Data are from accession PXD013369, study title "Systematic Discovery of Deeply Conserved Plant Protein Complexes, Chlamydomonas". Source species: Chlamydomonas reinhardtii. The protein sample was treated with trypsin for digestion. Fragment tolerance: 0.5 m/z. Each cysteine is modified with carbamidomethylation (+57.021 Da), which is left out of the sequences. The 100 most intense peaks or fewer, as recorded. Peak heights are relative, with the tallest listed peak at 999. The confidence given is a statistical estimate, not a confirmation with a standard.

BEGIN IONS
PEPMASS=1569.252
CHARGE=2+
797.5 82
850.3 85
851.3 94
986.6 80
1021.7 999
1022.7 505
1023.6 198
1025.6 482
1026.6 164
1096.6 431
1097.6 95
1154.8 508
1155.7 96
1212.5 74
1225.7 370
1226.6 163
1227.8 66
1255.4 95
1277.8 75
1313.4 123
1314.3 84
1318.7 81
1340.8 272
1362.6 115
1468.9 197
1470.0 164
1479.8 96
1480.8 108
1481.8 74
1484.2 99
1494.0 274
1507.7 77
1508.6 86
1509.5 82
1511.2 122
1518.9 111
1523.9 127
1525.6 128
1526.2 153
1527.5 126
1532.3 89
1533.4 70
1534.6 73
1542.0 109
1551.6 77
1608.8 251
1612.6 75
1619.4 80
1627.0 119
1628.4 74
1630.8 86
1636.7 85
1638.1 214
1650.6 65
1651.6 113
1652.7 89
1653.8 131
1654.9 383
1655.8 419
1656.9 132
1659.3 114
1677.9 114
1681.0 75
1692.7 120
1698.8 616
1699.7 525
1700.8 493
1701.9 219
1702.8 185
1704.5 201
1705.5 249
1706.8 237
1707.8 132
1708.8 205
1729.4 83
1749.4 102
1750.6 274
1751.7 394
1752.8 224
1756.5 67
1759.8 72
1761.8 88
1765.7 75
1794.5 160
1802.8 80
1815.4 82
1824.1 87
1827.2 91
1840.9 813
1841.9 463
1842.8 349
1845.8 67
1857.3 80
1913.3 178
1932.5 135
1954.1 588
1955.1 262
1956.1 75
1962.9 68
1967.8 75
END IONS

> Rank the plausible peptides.
VLNSVAMDGVVVIGEGEKDEAPMLYCGER, 99%

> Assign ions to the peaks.
y6 (797.5), b10 (986.6), b20²⁺ (1021.7), y8 (1025.6), y8 M+1 (1026.6), y9 (1096.6), y9 M+1 (1097.6), y21²⁺ (1154.8), y10 (1225.7), y10 M+1 (1226.6), y23²⁺ (1277.8), y24²⁺ (1313.4), y11 (1340.8), b16-NH3 (1523.9), y14 (1654.9), y14 M+1 (1655.8), y16 (1840.9), y16 M+1 (1841.9), y17 (1954.1), y17 M+1 (1955.1)

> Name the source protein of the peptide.
Fructose-1,6-bisphosphatase class II (A0A499Q5H8), residues 119 to 147 (shared; other genes: 1).

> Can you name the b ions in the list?
b10 and b20.

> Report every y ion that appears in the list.
y6, y8, y9, y10, y11, y14, y16, y17, y21, y23 and y24.